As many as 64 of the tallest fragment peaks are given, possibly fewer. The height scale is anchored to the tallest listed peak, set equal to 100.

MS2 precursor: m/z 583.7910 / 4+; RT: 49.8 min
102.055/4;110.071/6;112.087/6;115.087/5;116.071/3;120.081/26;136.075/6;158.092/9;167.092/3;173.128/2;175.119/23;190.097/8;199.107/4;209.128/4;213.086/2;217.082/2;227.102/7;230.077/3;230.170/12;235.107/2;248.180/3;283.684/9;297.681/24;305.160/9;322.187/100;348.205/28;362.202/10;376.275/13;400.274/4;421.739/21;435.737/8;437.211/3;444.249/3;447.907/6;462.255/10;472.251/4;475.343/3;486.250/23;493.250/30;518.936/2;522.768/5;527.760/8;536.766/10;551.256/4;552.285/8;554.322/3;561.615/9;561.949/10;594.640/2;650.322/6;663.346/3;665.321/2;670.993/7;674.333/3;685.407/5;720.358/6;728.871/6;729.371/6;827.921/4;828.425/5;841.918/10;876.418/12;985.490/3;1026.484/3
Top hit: [+229.1629]-GLH[+57.0215]EFDSLRDPEVNDFR
Match confidence: probable
Other contenders: n/a
Mods: a TMT 6/10/11-plex tag on the N-terminus and carbamidomethylation on H3
Calculated monoisotopic mass: 2331.1447 Da
Mass error: -4.2 ppm
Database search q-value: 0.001
Neutral mass: 2331.135 Da
Interpreted peaks:
102.055/4 = imm. E;110.071/6 = imm. H;112.087/6 = imm. R-17;115.087/5 = unknown;116.071/3 = unknown;120.081/26 = imm. F;136.075/6 = unknown;158.092/9 = y1-17;167.092/3 = unknown;173.128/2 = unknown;175.119/23 = y1;190.097/8 = unknown;199.107/4 = internal-PE-28;209.128/4 = unknown;213.086/2 = internal-DP;217.082/2 = unknown;227.102/7 = internal-PE;230.077/3 = internal-ND;230.170/12 = intact tag;235.107/2 = unknown;248.180/3 = unknown;283.684/9 = unknown;297.681/24 = b3^2;305.160/9 = y2-17;322.187/100 = y2;348.205/28 = unknown;362.202/10 = b4^2;376.275/13 = unknown;400.274/4 = b2;421.739/21 = unknown;435.737/8 = b5^2;437.211/3 = y3;444.249/3 = unknown;447.907/6 = b9^3;462.255/10 = unknown;472.251/4 = internal-DSLR;475.343/3 = unknown;486.250/23 = b10^3;493.250/30 = b6^2;518.936/2 = unknown;522.768/5 = unknown;527.760/8 = b7-18^2;536.766/10 = b7^2;551.256/4 = y4;552.285/8 = unknown;554.322/3 = unknown;561.615/9 = b12^3;561.949/10 = b12^3+i;594.640/2 = b13^3;650.322/6 = y5;663.346/3 = unknown;665.321/2 = unknown;670.993/7 = b15^3;674.333/3 = y11^2;685.407/5 = unknown;720.358/6 = b10-17^2;728.871/6 = b10^2;729.371/6 = b10^2+i;827.921/4 = unknown;828.425/5 = unknown;841.918/10 = b12^2;876.418/12 = y7;985.490/3 = b6;1026.484/3 = unknown

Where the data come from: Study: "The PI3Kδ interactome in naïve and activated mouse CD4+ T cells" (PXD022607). Sample organism: Mus musculus. Streptavidin pull-down of p110δ-AviTag or control from lysates; in-gel trypsin digestion; TMT10plex labelling; high-pH reversed-phase fractionation; nLC-MS/MS on Q Exactive Plus with HCD. Experimental condition: material: CD4+ T cell blasts; extract: streptavidin affinity purification; mixed: p110δ-AviTag vs control pull-down, unstimulated vs TCR-stimulated. Digestion: trypsin. Fragment spectra were generated by HCD and measured on Q Exactive Plus.